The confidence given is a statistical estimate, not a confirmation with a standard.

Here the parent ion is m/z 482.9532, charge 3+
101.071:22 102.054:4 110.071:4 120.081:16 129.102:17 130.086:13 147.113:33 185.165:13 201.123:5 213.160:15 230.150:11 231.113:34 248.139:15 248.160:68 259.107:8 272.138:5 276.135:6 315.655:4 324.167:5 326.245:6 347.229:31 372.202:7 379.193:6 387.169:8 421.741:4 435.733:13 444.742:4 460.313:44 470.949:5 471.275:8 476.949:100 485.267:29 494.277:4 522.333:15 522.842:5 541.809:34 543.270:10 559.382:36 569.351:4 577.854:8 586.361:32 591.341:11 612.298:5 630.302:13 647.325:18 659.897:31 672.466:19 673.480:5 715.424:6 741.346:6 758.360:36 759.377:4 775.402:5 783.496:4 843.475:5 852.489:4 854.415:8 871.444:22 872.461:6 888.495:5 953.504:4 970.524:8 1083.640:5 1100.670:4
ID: QFQRSQLVLVTK, 99%
Mods: none | Chemical formula: C65H111N19O18 | Calculated mass: 1445.8354 Da | Precursor error: +1.6 ppm | Intensity explained: 84% | Source protein: Protein mono-ADP-ribosyltransferase PARP9 (PARP9, Q8IXQ6) | Position in protein: 371-382 | Order not shown by the fragments: R4-S5
Marked peaks: 476.949 precursor-H2O+++ | 248.160 y2 | 460.313 y4 | 559.382 y5 | 758.360 b6-NH3 | 541.809 b9-H2O++ | 147.113 y1 | 586.361 y10++ | 659.897 y11++ | 347.229 y3 | 485.267 b8-H2O++ | 101.071 a1 | 871.444 b7-NH3 | 672.466 y6 | 647.325 b5 | 129.102 y1-H2O | 120.081 imm. F | 522.333 y9++ | 213.160 internal-LV | 248.139 a2 | 435.733 b7-H2O++ | 130.086 y1-NH3 | 630.302 b5-NH3 | 185.165 internal-LV-CO | 230.150 y2-H2O | 591.341 b10-H2O++ | 543.270 b4-NH3 | 387.169 b3-NH3 | 259.107 b2-NH3 | 577.854 y10-NH3++ | 372.202 internal-QRS | 379.193 b6-H2O++ | 326.245 internal-LVL | 276.135 b2 | 272.138 b4-NH3++ | 324.167 b5++ | 201.123 internal-VT | 444.742 b7++ | 494.277 b8++ | 783.496 y7-NH3 | 315.655 b5-NH3++

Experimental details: The sample is from Homo sapiens. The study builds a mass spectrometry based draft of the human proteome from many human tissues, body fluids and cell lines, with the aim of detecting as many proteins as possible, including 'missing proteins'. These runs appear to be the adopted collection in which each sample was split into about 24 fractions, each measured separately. Proteins were cut into peptides with trypsin. Peptides were fragmented with HCD.